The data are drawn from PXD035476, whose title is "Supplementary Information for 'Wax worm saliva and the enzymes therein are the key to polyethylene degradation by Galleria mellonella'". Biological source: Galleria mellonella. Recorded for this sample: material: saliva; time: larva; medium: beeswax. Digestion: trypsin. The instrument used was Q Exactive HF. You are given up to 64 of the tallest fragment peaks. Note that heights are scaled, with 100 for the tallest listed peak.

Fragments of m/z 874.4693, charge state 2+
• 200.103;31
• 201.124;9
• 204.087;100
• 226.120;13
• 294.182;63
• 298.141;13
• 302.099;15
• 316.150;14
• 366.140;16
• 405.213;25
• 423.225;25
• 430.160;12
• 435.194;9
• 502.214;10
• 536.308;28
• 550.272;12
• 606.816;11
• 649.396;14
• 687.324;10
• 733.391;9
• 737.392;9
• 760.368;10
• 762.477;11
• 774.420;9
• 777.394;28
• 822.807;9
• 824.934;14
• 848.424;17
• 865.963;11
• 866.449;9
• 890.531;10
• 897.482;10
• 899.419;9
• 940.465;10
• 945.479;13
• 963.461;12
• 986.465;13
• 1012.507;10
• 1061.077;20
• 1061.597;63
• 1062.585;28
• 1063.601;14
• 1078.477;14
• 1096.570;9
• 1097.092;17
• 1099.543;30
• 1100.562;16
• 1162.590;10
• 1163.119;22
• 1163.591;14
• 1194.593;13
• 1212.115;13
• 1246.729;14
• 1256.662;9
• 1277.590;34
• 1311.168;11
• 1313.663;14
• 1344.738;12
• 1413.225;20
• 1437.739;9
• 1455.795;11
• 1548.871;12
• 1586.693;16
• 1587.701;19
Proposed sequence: VTDADGKGNGAIIIEFK
Posterior probability: 0.99
Runners-up: none close
Mods: none
Precursor mass error: +5.1 ppm
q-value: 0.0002
From protein: Apolipophorin isoform X1 (LOC113521068, A0A6J1X726)
Protein positions: 1437-1453
Taxon: Galleria mellonella
Measured neutral mass: 1746.924 Da
Residues whose order the peaks leave open: A4-D5, G6-K7, G8-N9, G10-A11, F16-K17
Ion assignments: y2+ at 294.182 | y10+ at 1061.597 | b12+ at 1099.543 | y4+ at 536.308 | y3-H2O+ at 405.213 | y3+ at 423.225 | internal DAD at 302.099 | b3+ at 316.150 | y12+ at 1246.729 | y16++ at 824.934 | y5+ at 649.396 | b3-H2O+ at 298.141 | b11+ at 986.465 | b13-H2O+ at 1194.593 | b12++ at 550.272 | y13-NH3+ at 1344.738 | y6+ at 762.477 | prec-NH3++ at 865.963 | b13++ at 606.816 | y8+ at 890.531 | b7+ at 687.324 | b5+ at 502.214 | b2+ at 201.124 | y15++ at 774.420 | b15-NH3+ at 1437.739